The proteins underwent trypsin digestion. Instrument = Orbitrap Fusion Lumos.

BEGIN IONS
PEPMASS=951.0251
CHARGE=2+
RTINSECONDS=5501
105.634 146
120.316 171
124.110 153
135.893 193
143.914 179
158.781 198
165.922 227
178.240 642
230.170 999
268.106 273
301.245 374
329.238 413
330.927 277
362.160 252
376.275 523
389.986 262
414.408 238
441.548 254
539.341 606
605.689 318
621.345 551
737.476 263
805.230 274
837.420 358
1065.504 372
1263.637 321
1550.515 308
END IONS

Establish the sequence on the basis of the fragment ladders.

The precursor, m/z 951.0251 with charge state 2+, has neutral mass 1900.036 Da.

y series, read from the C-terminus, starting from water plus a proton (19.018):
y1 376.275: +357.257 = K(+229.16)
y2 539.341: +163.066 = Y
y4 737.476: +198.135 = tentatively V + V
The whole peptide (MH+) lies 1163.57 above the last y ion, matching a gap, left open

Starting from a proton (1.007), the b series reads from the N-terminus:
b1 329.238: +328.231 = V with the terminal +229.16
b3 621.345: +292.107 = a gap that may be E + Y (this step gives no order)
b5 837.420: +216.075 = a gap that may be D + T, or E + S (this step gives no order)
b7 1065.504: +228.084 = a gap that may be M + P, or N + N (this step gives no order)
b9 1263.637: +198.133 = tentatively V + V
From the last b ion to the whole peptide (MH+ - H2O): 619.40 = a gap, left open

Given the precursor mass, the b ion at 1065.504 and the y ion at 737.476 break bonds that are 99.07 apart: V
Given the precursor mass, the b ion at 1263.637 and the y ion at 737.476 break bonds that are 99.06 apart: V
Given the precursor mass, the b ion at 1263.637 and the y ion at 539.341 break bonds that are 99.07 apart: V

These steps get as far as (+229.16)-V[292.107 Da][216.075 Da][228.084 Da]VVVYK(+229.16), leaving the gaps open.

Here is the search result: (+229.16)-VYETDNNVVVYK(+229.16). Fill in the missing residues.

292.107 = YE (calculated 292.106)
216.075 = TD (calculated 216.075)
228.084 = NN (calculated 228.086)
Total: 1900.035 Da calculated, 1900.036 Da from the precursor.

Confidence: firm
Annotation: y1+ (376.275), y2+ (539.341), y4+ (737.476), b1+ (329.238), b3+ (621.345), b5+ (837.420), b7+ (1065.504), b9+ (1263.637), a1+ (301.245), whole tag (230.170)